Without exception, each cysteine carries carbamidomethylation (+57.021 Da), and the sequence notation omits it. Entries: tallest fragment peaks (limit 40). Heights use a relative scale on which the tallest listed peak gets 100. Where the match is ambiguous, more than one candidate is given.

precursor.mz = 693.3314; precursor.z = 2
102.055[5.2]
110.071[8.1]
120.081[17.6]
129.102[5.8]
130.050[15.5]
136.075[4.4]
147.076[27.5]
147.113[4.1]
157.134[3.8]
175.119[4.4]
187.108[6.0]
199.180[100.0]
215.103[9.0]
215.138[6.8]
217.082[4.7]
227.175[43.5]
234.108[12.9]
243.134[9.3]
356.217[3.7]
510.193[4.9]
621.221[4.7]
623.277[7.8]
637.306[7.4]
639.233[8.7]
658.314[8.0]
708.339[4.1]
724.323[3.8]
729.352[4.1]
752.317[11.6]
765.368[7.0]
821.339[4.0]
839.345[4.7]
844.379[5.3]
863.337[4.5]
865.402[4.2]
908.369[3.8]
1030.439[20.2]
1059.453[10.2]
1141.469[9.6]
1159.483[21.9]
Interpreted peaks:
y1+ 147.08
y2+ 234.11
y6+ 658.31
y7+ 729.35
y8+ 844.38
y10+ 1030.44
y11+ 1159.48
b2+ 227.18
b3+ 356.22
b8+ 865.40
y1-NH3+ 130.05
y2-NH3+ 217.08
y11-H2O+ 1141.47
a2+ 199.18
int. LE-CO 215.14
int. LE 243.13
imm E 102.06
imm H 110.07
Rank 1: LLEGEDAHLSSSQ, probability 99%
Matched intensity: 69% | Protein's organism: Homo sapiens | Termini: one end was not made by the enzyme | Order taken from the database: G4-E5, L9-S11

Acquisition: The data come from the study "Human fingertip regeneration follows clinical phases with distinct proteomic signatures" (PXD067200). The sample originates from Homo sapiens. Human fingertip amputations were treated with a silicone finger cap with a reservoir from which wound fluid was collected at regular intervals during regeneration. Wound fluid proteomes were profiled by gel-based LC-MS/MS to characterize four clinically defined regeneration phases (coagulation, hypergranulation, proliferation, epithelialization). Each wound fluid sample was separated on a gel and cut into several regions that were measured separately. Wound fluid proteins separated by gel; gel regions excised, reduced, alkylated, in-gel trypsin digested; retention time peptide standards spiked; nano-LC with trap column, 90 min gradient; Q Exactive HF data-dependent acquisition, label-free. Experimental condition: material: wound fluid; clinical group: fingertip amputation wound; treatment: silicone finger cap. The digestion used trypsin. Acquisition was done on Q Exactive HF.